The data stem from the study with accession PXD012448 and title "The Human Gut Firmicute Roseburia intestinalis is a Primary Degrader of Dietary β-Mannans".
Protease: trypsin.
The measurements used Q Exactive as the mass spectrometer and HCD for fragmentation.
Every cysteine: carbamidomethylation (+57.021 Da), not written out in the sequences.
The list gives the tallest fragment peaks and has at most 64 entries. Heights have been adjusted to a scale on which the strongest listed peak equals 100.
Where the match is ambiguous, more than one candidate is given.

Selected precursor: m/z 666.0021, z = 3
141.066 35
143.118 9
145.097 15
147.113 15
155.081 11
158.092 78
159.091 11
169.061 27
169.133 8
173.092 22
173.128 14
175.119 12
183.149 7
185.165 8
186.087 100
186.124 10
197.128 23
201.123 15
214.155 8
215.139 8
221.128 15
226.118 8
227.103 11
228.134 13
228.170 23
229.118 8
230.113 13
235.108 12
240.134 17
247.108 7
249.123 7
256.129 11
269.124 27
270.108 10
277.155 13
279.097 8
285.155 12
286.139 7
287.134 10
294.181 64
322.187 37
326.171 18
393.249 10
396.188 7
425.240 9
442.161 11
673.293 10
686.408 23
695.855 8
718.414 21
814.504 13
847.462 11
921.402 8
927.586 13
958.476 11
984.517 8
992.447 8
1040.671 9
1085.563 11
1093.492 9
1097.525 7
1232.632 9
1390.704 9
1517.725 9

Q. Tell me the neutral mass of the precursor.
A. Mass (neutral) 1994.984 Da, computed as (m/z − 1.00728) × 3.

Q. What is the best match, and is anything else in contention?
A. NATATFSAFTHEPEVVKF
Conf.: very high, 99%
Other candidates: nothing close

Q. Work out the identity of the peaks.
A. b2 = 186.087; a2 = 158.092; y2 = 294.181; b2-NH3 = 169.061; b3-H2O = 269.124; y3^2 = 197.128; VK internal = 228.170; AT internal = 173.092; y6 = 718.414; PEV internal = 326.171; TF-CO internal = 221.128; EV-CO internal = 201.123; AT-CO internal = 145.097; y2-NH3 = 277.155; FS internal = 235.108; AT-H2O internal = 155.081; y9 = 1085.563; EP internal = 227.103; y7 = 847.462; y3 = 393.249; b3-NH3 = 270.108; b3 = 287.134; y10 = 1232.632; PEVV internal = 425.240; y12 = 1390.704; EV internal = 229.118; y8 = 984.517; y12^2 = 695.855; TF internal = 249.123

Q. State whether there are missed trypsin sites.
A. 1 (after K17).

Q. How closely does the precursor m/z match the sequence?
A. The m/z calculates to 665.9985, so the error is +5.3 ppm.

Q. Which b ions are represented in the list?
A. b2 and b3.